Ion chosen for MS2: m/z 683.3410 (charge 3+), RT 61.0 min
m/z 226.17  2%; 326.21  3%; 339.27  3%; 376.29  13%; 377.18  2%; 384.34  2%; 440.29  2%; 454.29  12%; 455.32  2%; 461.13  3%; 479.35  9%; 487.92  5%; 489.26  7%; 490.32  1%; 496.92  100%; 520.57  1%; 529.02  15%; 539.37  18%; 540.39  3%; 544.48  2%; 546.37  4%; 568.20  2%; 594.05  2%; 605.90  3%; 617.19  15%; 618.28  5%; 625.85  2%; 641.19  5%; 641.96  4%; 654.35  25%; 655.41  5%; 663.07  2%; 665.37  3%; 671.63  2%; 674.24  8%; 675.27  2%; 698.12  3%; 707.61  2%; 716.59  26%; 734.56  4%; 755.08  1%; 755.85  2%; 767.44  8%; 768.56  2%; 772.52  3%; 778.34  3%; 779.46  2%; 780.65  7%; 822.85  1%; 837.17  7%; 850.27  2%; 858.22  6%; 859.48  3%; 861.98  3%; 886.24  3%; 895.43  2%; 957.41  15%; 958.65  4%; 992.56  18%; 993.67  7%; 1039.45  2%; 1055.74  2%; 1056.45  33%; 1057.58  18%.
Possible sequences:
* [TMT6plex]-GPGPGGPGGAGVARGGAGGGPSGD - 0.90
Chemical formula: C81[13C]4H135N28[15N]O30 | Theoretical neutral mass: 2047.0034 Da | Bond coverage: 5 of 23 | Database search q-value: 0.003 | Organism: Homo sapiens | Order not fixed by the main ion series: G1-P4, G5-G15, A17-G18, G19-P21, S22-D24
Interpreted peaks: y6 (489.26), y8 (617.19), y9 (674.24), y20++ (755.85), b16++ (716.59), b18++ (780.65), b21++ (886.24), y6 M+1 (490.32), y8 M+1 (618.28), y9 M+1 (675.27)

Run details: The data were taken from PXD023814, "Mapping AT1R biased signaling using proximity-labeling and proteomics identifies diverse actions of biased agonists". Organism(s): Homo sapiens. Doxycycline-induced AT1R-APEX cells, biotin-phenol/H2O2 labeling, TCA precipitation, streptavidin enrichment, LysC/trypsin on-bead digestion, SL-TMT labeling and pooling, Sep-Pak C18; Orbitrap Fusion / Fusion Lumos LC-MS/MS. Recorded for this sample: material: cells (streptavidin-enriched proximity-labeled proteins); genotype: doxycycline-inducible AT1R-APEX overexpression; extract: biotin-streptavidin enrichment; method: TMT multiplexed labeling, Orbitrap. Digestion of the proteins employed trypsin. Frag. method: CID. Fragment tolerance: 0.5 m/z.